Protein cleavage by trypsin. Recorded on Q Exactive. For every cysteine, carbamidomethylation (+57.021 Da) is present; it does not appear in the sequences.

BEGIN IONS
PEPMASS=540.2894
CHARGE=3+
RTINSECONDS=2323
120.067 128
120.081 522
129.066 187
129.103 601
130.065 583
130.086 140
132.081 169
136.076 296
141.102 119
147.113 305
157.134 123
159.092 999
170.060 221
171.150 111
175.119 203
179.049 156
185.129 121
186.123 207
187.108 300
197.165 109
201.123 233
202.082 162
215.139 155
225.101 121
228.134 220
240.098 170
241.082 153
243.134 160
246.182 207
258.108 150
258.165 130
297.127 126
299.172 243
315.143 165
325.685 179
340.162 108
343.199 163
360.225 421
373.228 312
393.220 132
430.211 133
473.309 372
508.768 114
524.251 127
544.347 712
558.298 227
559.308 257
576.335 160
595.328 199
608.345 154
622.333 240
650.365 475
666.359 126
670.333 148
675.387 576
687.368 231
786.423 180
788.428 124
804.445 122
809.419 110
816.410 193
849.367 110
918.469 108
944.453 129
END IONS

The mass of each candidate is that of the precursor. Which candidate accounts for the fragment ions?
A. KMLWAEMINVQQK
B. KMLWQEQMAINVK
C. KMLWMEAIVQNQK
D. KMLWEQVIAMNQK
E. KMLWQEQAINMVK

Result: B, KMLWQEQMAINVK.

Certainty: confident, 99%
Assignments: 129.103 (y1-H2O), 130.086 (y1-NH3), 147.113 (y1), 159.092 (imm. W), 246.182 (y2), 299.172 (AIN internal), 343.199 (y3-NH3), 360.225 (y3), 373.228 (b3), 430.211 (MAIN internal), 473.309 (y4), 544.347 (y5), 559.308 (b4), 675.387 (y6), 687.368 (b5), 786.423 (y7-NH3), 816.410 (b6)